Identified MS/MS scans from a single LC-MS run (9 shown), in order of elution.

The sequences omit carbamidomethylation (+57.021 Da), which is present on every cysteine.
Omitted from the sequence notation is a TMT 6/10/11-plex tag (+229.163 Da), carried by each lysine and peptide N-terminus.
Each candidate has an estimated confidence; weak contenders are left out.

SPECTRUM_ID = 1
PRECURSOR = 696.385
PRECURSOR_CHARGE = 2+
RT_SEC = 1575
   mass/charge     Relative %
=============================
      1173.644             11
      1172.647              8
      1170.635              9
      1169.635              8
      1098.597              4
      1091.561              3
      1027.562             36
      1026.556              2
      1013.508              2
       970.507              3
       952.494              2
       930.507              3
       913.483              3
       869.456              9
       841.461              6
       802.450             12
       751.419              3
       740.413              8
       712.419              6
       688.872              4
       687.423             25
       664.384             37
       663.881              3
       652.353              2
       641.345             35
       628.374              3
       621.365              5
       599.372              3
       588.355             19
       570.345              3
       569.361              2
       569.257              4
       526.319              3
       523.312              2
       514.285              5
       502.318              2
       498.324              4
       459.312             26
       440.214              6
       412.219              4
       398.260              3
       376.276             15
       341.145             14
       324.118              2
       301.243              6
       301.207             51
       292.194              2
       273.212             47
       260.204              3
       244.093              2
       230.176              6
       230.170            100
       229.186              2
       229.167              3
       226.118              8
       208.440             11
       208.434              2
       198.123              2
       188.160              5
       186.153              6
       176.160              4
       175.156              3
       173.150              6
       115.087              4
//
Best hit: APQDVEM[Oxidation]K
Conf.: 0.99
Mods: oxidation on M7; Monoisotopic mass: 1390.7532 Da
Peak annotations: 230.170 (whole tag), 273.212 (a(1)), 301.207 (b(1)), 341.145 (PQD internal), 376.276 (y(1)), 398.260 (b(2)), 440.214 (PQDV internal), 459.312 (y(2)-CH4SO), 498.324 (a(3)), 523.312 (y(2)), 526.319 (b(3)), 569.257 (PQDVE internal), 588.355 (y(3)-CH4SO), 641.345 (b(4)), 652.353 (y(3)), 664.384 (prec-CH4SO²⁺), 687.423 (y(4)-CH4SO), 712.419 (a(5)), 740.413 (b(5)), 751.419 (y(4)), 802.450 (y(5)-CH4SO), 841.461 (a(6)), 869.456 (b(6)), 930.507 (y(6)-CH4SO), 952.494 (b(7)-CH4SO), 1027.562 (y(7)-CH4SO), 1091.561 (y(7))

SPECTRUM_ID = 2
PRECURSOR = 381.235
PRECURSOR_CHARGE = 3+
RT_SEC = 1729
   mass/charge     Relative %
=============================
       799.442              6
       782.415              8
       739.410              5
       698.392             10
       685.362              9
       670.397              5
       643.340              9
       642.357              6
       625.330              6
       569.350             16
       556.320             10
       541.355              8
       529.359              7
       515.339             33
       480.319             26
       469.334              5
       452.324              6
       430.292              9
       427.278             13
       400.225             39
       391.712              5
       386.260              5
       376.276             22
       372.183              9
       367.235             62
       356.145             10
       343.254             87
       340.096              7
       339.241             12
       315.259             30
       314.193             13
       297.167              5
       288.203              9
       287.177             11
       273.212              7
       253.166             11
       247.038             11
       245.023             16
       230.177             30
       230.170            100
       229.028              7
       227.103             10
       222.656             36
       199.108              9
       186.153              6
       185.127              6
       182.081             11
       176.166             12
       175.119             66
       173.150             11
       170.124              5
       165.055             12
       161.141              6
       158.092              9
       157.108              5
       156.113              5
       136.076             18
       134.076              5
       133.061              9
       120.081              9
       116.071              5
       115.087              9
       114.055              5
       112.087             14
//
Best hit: LPEEIRR
Conf.: 0.95
Mods: only the fixed ones; Monoisotopic mass: 1140.6818 Da
Peak annotations: 112.087 (immonium R-NH3), 157.108 (y(1)-H2O), 158.092 (y(1)-NH3), 175.119 (y(1)), 222.656 (y(3)²⁺), 230.170 (whole tag), 287.177 (y(4)²⁺), 314.193 (y(2)-NH3), 315.259 (a(1)), 343.254 (b(1)), 356.145 (PEE internal), 391.712 (y(6)-NH3²⁺), 400.225 (y(6)²⁺), 427.278 (y(3)-NH3), 541.355 (a(3)), 556.320 (y(4)-NH3), 569.350 (b(3)), 625.330 (PEEIR internal), 670.397 (a(4)), 685.362 (y(5)-NH3), 698.392 (b(4)), 782.415 (y(6)-NH3), 799.442 (y(6))

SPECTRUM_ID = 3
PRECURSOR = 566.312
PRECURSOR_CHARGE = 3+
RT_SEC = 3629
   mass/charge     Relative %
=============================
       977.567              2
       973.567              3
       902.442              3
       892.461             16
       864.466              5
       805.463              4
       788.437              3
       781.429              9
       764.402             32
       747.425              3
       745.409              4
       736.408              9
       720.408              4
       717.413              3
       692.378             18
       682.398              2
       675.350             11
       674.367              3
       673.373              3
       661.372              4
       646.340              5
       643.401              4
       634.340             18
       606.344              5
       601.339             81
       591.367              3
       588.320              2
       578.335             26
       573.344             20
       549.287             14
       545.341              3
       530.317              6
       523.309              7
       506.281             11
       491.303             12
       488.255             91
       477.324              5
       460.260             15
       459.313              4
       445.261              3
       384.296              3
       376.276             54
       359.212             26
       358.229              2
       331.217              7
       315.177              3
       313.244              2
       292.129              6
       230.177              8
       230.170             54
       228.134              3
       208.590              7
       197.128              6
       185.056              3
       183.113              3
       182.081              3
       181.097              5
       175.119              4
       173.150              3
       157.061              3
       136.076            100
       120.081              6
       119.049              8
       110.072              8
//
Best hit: EEIYQLNSDK
Conf.: 0.99
Mods: only the fixed ones; Monoisotopic mass: 1695.9085 Da; Protein match: Alpha-methylacyl-CoA racemase (AMACR, Q9UHK6)
Peak annotations: 136.076 (immonium Y), 228.134 (LN internal), 230.170 (whole tag), 292.129 (YQ internal), 331.217 (a(1)), 359.212 (b(1)), 376.276 (y(1)), 460.260 (a(2)), 488.255 (b(2)), 491.303 (y(2)), 573.344 (a(3)), 578.335 (y(3)), 601.339 (b(3)), 674.367 (y(4)-H2O), 675.350 (y(4)-NH3), 692.378 (y(4)), 736.408 (a(4)), 764.402 (b(4)), 788.437 (y(5)-NH3), 805.463 (y(5)), 864.466 (a(5)), 892.461 (b(5))

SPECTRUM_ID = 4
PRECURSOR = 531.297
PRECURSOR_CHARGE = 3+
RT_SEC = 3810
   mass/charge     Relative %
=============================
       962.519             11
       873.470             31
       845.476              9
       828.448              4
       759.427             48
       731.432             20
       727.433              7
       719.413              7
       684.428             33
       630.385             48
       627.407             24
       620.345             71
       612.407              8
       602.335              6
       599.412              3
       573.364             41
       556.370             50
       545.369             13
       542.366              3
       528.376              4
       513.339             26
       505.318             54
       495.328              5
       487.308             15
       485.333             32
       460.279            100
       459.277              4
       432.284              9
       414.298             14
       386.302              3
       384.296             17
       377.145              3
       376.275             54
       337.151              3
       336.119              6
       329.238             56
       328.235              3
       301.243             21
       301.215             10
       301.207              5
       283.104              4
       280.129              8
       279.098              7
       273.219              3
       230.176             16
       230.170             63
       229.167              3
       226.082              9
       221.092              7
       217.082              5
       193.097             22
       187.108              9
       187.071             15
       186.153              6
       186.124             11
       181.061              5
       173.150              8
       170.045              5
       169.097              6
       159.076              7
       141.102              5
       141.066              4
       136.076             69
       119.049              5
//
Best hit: VMIGENVDEK
Conf.: 0.99
Mods: only the fixed ones; Monoisotopic mass: 1590.8693 Da; Protein match: Carbamoyl-phosphate synthase [ammonia], mitochondrial (CPS1, P31327)
Peak annotations: 159.076 (GE-CO internal), 187.071 (GE internal), 230.170 (whole tag), 301.243 (a(1)), 329.238 (b(1)), 376.275 (y(1)), 432.284 (a(2)), 460.279 (b(2)), 487.308 (y(2)-H2O), 505.318 (y(2)), 545.369 (a(3)), 573.364 (b(3)), 602.335 (y(3)-H2O), 620.345 (y(3)), 630.385 (b(4)), 719.413 (y(4)), 731.432 (a(5)), 759.427 (b(5)), 845.476 (a(6)), 873.470 (b(6))

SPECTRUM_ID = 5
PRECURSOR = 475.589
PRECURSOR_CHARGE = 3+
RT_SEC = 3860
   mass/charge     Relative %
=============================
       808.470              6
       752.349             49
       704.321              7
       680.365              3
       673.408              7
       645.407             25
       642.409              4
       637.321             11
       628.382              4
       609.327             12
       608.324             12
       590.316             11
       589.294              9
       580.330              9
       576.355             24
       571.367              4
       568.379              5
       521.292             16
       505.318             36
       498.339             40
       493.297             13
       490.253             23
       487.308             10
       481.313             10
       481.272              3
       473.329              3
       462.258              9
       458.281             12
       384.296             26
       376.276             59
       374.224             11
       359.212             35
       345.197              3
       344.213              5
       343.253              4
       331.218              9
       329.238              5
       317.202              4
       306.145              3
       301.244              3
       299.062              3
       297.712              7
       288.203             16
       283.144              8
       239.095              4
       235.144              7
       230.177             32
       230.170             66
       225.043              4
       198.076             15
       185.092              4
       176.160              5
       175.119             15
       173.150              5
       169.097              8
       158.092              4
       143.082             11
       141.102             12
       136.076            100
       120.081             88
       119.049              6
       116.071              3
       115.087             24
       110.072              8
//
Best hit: EMFDPAEK
Conf.: 0.99
Mods: only the fixed ones; Monoisotopic mass: 1423.7423 Da; Protein match: Caspase-6 (CASP6, P55212)
Peak annotations: 120.081 (immonium F), 230.170 (whole tag), 331.218 (a(1)), 359.212 (b(1)), 376.276 (y(1)), 462.258 (a(2)), 487.308 (y(2)-H2O), 490.253 (b(2)), 505.318 (y(2)), 576.355 (y(3)), 609.327 (a(3)), 637.321 (b(3)), 673.408 (y(4)), 752.349 (b(4))

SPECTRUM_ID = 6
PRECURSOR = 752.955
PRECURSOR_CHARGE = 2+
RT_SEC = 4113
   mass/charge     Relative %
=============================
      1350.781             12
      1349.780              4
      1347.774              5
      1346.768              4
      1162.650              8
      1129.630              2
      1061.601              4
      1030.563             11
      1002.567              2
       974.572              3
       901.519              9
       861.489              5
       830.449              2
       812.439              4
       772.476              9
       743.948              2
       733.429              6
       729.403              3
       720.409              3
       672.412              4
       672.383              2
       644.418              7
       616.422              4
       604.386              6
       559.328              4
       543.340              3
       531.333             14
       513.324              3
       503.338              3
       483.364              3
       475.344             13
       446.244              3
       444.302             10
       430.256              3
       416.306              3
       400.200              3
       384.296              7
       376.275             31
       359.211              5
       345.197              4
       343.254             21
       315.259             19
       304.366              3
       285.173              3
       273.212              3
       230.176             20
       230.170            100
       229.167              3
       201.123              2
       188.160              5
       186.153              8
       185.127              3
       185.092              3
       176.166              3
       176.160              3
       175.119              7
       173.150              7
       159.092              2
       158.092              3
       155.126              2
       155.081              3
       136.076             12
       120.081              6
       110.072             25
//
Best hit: ITSLQEEVK
Conf.: 0.99
Mods: only the fixed ones; Monoisotopic mass: 1503.8914 Da; Protein match: Rho-associated protein kinase 1 (ROCK1, Q13464)
Peak annotations: 230.170 (whole tag), 315.259 (a(1)), 343.254 (b(1)), 376.275 (y(1)), 416.306 (a(2)), 444.302 (b(2)), 475.344 (y(2)), 503.338 (a(3)), 513.324 (b(3)-H2O), 531.333 (b(3)), 604.386 (y(3)), 616.422 (a(4)), 644.418 (b(4)), 733.429 (y(4)), 743.948 (prec-H2O²⁺), 772.476 (b(5)), 861.489 (y(5)), 901.519 (b(6)), 974.572 (y(6)), 1002.567 (a(7)), 1030.563 (b(7)), 1061.601 (y(7)), 1129.630 (b(8)), 1162.650 (y(8))

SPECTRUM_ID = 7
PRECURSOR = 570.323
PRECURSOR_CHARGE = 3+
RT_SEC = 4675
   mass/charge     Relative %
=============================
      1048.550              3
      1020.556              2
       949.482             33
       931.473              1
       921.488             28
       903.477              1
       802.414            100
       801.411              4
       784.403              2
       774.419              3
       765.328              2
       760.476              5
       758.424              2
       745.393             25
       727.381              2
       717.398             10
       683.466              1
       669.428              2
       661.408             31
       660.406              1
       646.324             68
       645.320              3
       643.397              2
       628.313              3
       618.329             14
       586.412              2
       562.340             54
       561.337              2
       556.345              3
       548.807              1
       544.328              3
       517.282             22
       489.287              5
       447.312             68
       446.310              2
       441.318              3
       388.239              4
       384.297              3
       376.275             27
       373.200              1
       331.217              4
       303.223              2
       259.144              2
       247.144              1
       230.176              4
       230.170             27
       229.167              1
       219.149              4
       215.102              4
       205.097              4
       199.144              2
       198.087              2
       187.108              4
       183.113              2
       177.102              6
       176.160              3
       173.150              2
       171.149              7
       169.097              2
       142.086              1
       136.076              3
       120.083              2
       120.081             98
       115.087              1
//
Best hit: TGEEVGFVVDAK
Conf.: 0.99
Mods: only the fixed ones; Monoisotopic mass: 1707.9449 Da; Protein match: Filamin-B (FLNB, O75369)
Peak annotations: 120.081 (immonium F), 171.149 (VV-CO internal), 177.102 (GF-CO internal), 187.108 (VD-CO internal), 199.144 (VV internal), 205.097 (GF internal), 215.102 (VD internal), 219.149 (FV-CO internal), 230.170 (whole tag), 247.144 (FV internal), 303.223 (a(1)), 331.217 (b(1)), 376.275 (y(1)), 388.239 (b(2)), 447.312 (y(2)), 489.287 (a(3)), 517.282 (b(3)), 544.328 (y(3)-H2O), 562.340 (y(3)), 618.329 (a(4)), 628.313 (b(4)-H2O), 643.397 (y(4)-H2O), 646.324 (b(4)), 661.408 (y(4)), 717.398 (a(5)), 727.381 (b(5)-H2O), 745.393 (b(5)), 760.476 (y(5)), 774.419 (a(6)), 784.403 (b(6)-H2O), 802.414 (b(6)), 921.488 (a(7)), 931.473 (b(7)-H2O), 949.482 (b(7)), 1020.556 (a(8)), 1048.550 (b(8))

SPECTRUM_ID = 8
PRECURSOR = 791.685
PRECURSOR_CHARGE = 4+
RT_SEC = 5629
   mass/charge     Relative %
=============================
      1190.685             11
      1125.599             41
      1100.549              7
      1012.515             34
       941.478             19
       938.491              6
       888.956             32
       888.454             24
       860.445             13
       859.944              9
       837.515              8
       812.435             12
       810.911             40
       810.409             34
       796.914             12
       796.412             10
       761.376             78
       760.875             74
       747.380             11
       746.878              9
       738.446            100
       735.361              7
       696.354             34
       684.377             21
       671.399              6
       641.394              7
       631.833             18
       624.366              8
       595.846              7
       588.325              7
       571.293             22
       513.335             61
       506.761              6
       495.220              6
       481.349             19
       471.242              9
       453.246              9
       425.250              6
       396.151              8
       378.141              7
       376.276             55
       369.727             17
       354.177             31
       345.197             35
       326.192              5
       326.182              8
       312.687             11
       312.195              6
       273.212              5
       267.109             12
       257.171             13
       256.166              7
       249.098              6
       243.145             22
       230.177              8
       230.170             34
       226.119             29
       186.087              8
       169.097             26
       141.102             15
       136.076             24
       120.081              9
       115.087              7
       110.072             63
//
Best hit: DPEIQEALHEEVVGVVPAGQVPQHK
Conf.: 0.99
Mods: only the fixed ones; Monoisotopic mass: 3162.7079 Da; Protein match: Sterol 26-hydroxylase, mitochondrial (CYP27A1, Q02318)
Peak annotations: 110.072 (immonium H), 141.102 (PA-CO internal), 169.097 (PA internal), 186.087 (GQ internal), 226.119 (PQ internal), 230.170 (whole tag), 249.098 (HE-H2O internal), 256.166 (VVG internal), 257.171 (y(2)²⁺), 267.109 (HE internal), 312.687 (y(3)-NH3²⁺), 345.197 (b(1)), 354.177 (PAGQ internal), 369.727 (y(4)²⁺), 376.276 (y(1)), 378.141 (HEE-H2O internal), 396.151 (HEE internal), 453.246 (QVPQ internal), 495.220 (HEEV internal), 513.335 (y(2)), 571.293 (b(3)), 595.846 (y(9)²⁺), 624.366 (y(3)-NH3), 631.833 (b(9)²⁺), 641.394 (y(3)), 684.377 (b(4)), 696.354 (b(10)²⁺), 738.446 (y(4)), 760.875 (b(11)²⁺), 761.376 (b(11)²⁺ M+1), 810.409 (b(12)²⁺), 810.911 (b(12)²⁺ M+1), 812.435 (b(5)), 837.515 (y(5)), 859.944 (b(13)²⁺), 860.445 (b(13)²⁺ M+1), 888.454 (b(14)²⁺), 888.956 (b(14)²⁺ M+1), 941.478 (b(6)), 1012.515 (b(7)), 1125.599 (b(8)), 1190.685 (y(9))

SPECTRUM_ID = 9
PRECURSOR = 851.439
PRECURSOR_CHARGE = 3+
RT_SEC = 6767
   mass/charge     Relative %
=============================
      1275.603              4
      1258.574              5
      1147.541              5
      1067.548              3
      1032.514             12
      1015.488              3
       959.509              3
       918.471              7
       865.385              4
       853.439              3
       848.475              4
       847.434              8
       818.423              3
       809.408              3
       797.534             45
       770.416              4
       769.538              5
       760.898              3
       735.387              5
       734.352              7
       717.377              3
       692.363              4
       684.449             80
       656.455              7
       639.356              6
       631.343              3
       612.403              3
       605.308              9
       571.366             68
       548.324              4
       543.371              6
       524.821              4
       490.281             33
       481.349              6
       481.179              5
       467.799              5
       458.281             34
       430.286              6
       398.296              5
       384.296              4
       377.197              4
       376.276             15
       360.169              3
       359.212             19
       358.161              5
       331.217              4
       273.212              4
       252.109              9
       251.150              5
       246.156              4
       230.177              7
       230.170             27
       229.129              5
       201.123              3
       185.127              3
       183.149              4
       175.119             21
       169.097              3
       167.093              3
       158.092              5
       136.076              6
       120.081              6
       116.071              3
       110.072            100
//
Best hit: EVLLLHNNDQDNALEDLMAR
Conf.: 0.99
Mods: only the fixed ones; Monoisotopic mass: 2551.2903 Da; Protein match: Ubiquitin-associated protein 1 (UBAP1, Q9NZ09)
Peak annotations: 110.072 (immonium H), 158.092 (y(1)-NH3), 175.119 (y(1)), 185.127 (AL internal), 229.129 (y(2)-NH3), 230.170 (whole tag), 246.156 (y(2)), 251.150 (LH internal), 252.109 (HN internal), 331.217 (a(1)), 358.161 (LED internal), 359.212 (b(1)), 360.169 (y(3)-NH3), 377.197 (y(3)), 430.286 (a(2)), 458.281 (b(2)), 467.799 (b(6)²⁺), 481.179 (HNND internal), 490.281 (y(4)), 524.821 (b(7)²⁺), 543.371 (a(3)), 571.366 (b(3)), 605.308 (y(5)), 639.356 (b(9)²⁺), 656.455 (a(4)), 684.449 (b(4)), 734.352 (y(6)), 760.898 (b(11)²⁺), 769.538 (a(5)), 797.534 (b(5)), 809.408 (b(12)-NH3²⁺), 847.434 (y(7)), 853.439 (b(13)²⁺), 918.471 (y(8)), 1015.488 (y(9)-NH3), 1032.514 (y(9)), 1147.541 (y(10)), 1258.574 (y(11)-NH3), 1275.603 (y(11))

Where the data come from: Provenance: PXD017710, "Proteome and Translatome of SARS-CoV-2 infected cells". The sample comes from Homo sapiens. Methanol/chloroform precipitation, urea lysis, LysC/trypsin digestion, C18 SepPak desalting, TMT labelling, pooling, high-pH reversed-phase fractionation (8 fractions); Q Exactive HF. Sample details: run type: fraction series; material: cells; fraction: 3. Peptides were generated by digestion with trypsin. Instrument = Q Exactive HF; fragmentation = HCD.